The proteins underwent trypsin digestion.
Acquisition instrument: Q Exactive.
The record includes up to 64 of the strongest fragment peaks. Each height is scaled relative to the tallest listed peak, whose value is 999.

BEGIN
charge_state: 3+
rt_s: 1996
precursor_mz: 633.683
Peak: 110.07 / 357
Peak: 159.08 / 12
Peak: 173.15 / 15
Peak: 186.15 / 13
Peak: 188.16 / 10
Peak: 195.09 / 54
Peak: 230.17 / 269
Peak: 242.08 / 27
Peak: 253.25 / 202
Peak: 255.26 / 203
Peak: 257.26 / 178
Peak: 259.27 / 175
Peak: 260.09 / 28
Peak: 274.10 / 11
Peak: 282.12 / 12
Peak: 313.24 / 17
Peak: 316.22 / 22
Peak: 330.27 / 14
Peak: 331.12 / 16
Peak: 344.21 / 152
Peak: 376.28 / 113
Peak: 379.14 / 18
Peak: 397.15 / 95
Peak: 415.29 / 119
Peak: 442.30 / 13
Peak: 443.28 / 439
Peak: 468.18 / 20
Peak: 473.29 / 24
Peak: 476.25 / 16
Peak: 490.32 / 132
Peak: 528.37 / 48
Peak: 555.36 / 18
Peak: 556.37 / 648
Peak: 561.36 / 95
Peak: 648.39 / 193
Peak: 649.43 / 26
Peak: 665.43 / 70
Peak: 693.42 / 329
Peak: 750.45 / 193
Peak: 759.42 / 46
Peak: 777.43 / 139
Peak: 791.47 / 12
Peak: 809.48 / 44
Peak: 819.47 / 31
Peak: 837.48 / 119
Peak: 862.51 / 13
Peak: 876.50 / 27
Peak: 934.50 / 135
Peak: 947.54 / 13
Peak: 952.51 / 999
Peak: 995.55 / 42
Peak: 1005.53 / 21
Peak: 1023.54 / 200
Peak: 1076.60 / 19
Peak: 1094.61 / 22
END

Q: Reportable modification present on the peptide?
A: Yes, the peptide has a TMT 6/10/11-plex tag on the N-terminus and a TMT 6/10/11-plex tag on K14.

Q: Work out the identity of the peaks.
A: imm. H 110.07; int SA 159.08; int HG 195.09; tag ion 230.17; int GSD-H2O 242.08; int GSD 260.09; int SDA 274.10; int HGS 282.12; a1 316.22; int GSDA 331.12; b1 344.21; y1 376.28; int HGSD 397.15; a2 415.29; b2 443.28; y2-NH3 473.29; y2 490.32; a3 528.37; b3 556.37; y3 561.36; y4 648.39; a4 665.43; b4 693.42; b5 750.45; y5-H2O 759.42; y5 777.43; a6 809.48; b6-H2O 819.47; b6 837.48; y6 876.50; b7-H2O 934.50; y7 947.54; b7 952.51; a8 995.55; b8-H2O 1005.53; b8 1023.54

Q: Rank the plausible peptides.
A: [+229.1629]-NVIHGSDAVESANK[+229.1629] (almost certain, 99%)

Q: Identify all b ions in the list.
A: b1, b2, b3, b4, b5, b6, b7 and b8.